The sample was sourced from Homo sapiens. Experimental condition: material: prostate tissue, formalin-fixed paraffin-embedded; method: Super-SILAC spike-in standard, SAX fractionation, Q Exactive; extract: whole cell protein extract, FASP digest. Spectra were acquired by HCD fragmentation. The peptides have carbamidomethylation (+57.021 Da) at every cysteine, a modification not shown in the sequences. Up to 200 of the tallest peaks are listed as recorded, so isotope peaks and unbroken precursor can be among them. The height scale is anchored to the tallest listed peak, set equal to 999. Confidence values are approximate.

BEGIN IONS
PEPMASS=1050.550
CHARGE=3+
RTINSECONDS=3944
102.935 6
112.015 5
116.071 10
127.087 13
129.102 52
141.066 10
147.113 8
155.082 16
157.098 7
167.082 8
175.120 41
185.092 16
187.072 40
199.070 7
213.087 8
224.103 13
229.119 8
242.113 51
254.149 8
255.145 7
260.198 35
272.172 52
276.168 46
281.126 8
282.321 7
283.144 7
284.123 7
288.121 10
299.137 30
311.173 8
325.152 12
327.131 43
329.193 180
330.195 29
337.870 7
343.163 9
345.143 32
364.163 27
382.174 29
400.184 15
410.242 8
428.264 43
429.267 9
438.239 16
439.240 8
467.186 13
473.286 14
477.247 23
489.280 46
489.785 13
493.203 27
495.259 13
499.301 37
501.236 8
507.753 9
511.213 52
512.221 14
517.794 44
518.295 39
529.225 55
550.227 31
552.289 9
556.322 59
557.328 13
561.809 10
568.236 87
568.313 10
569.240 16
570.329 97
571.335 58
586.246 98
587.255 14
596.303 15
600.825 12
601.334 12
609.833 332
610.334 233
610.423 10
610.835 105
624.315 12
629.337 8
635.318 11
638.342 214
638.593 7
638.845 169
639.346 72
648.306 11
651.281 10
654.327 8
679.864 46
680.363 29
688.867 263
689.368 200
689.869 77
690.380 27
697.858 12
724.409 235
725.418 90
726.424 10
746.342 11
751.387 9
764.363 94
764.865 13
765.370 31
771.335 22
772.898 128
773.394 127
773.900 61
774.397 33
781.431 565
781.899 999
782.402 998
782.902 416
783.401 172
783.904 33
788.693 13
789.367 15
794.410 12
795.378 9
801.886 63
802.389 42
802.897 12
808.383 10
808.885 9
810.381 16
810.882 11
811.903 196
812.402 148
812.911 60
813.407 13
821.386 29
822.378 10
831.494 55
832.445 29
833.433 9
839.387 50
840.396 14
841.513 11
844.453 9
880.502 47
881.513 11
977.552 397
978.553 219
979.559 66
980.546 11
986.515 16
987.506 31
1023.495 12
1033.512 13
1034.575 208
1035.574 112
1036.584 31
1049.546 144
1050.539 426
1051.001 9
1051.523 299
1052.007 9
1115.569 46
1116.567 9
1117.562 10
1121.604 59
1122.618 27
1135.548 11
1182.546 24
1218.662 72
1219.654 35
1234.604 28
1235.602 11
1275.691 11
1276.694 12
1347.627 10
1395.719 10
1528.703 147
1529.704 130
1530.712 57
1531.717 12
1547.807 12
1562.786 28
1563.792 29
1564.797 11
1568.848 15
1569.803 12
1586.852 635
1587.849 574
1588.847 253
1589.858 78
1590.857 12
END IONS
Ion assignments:
m/z 175.120: y1
m/z 272.172: y2
m/z 329.193: y3
m/z 428.264: y4
m/z 499.301: y5
m/z 556.322: y6
m/z 724.409: y8
m/z 781.431: y9
m/z 880.502: y10
m/z 977.552: y11
m/z 489.280: y11^2+
m/z 1034.575: y12
m/z 517.794: y12^2+
m/z 1121.604: y13
m/z 1218.662: y14
m/z 609.833: y14^2+
m/z 1275.691: y15
m/z 638.342: y15^2+
m/z 688.867: y16^2+
m/z 1562.786: y18
m/z 781.899: y18^2+
m/z 794.410: b17^2+
m/z 1135.548: b25^2+
m/z 255.145: y2-NH3
m/z 600.825: y14-H2O^2+
m/z 629.337: y15-H2O^2+
m/z 679.864: y16-H2O^2+
m/z 772.898: y18-H2O^2+
m/z 1569.803: b17-H2O
m/z 1050.539: precursor^3+
m/z 127.087: internal-PG-CO
m/z 129.102: internal-VG-CO
m/z 155.082: internal-PG
m/z 157.098: internal-VG
m/z 167.082: internal-PS-H2O
m/z 185.092: internal-PS
m/z 187.072: internal-GE
m/z 224.103: internal-GPS-H2O
m/z 242.113: internal-GPS
m/z 254.149: internal-GPV
m/z 288.121: internal-GET
m/z 299.137: internal-GPSG
m/z 311.173: internal-GPVG
m/z 343.163: internal-TGPS
m/z 495.259: internal-PSGPVG
m/z 330.195: y3 13C
m/z 429.267: y4 13C
m/z 489.785: y11^2+ 13C
m/z 518.295: y12^2+ 13C
m/z 557.328: y6 13C
m/z 610.334: y14^2+ 13C
m/z 610.835: y14^2+ 13C2
m/z 638.845: y15^2+ 13C
m/z 639.346: y15^2+ 13C2
m/z 680.363: y16-H2O^2+ 13C
m/z 689.368: y16^2+ 13C
m/z 689.869: y16^2+ 13C2
m/z 725.418: y8 13C
m/z 726.424: y8 13C2
m/z 773.394: y18-H2O^2+ 13C
m/z 773.900: y18-H2O^2+ 13C2
m/z 774.397: y18-H2O^2+ 13C3
m/z 782.402: y18^2+ 13C
m/z 782.902: y18^2+ 13C2
m/z 783.401: y18^2+ 13C3
m/z 978.553: y11 13C
m/z 979.559: y11 13C2
m/z 1035.574: y12 13C
m/z 1036.584: y12 13C2
m/z 1276.694: y15 13C
m/z 1563.792: y18 13C
m/z 1564.797: y18 13C2
Possible peptides:
1. APGPHGPVGPAGKHGNRGETGPSGPVGPAGAVGPR: 90%
Modified residues: none; Bonds covered: 16 of 34; Protein match: Collagen alpha-2(I) chain (COL1A2, P08123); Observed mass: 3148.628 Da